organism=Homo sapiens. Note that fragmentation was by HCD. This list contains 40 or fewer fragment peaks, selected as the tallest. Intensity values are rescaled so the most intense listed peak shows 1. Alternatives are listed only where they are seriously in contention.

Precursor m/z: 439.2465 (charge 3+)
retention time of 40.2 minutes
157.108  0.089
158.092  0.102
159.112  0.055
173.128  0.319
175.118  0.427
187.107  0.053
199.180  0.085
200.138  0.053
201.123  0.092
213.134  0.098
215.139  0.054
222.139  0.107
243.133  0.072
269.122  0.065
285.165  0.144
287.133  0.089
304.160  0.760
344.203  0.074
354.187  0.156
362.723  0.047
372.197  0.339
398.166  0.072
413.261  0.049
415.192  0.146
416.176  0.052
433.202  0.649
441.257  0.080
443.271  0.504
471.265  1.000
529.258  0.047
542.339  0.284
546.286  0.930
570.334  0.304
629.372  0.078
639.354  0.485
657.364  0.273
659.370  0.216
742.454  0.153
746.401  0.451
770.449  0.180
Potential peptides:
  RQSVVSLLEER - 0.99
Monoisotopic mass: 1314.7256 Da; Precursor error: -6.0 ppm; Matched intensity: 93%; Protein: Fibronectin type 3 and ankyrin repeat domains protein 1 (FANK1, Q8TC84); Position in protein: 323-333; Observed mass: 1314.718 Da; Order taken from the database: R1-Q2
Peaks accounted for: 157.11 is y1-H2O, 158.09 is y1-NH3, 159.11 is int SV-CO, 173.13 is int SL-CO, 175.12 is y1, 187.11 is int SV, 201.12 is int SL, 215.14 is int LE-CO, 243.13 is int LE, 285.17 is b2, 287.13 is y2-NH3, 304.16 is y2, 344.20 is a3, 354.19 is b3-H2O, 372.20 is b3, 415.19 is y3-H2O, 416.18 is y3-NH3, 433.20 is y3, 443.27 is a4, 471.27 is b4, 529.26 is y4-NH3, 542.34 is a5, 546.29 is y4, 570.33 is b5, 629.37 is a6, 639.35 is b6-H2O, 657.36 is b6, 659.37 is y5, 742.45 is a7, 746.40 is y6, 770.45 is b7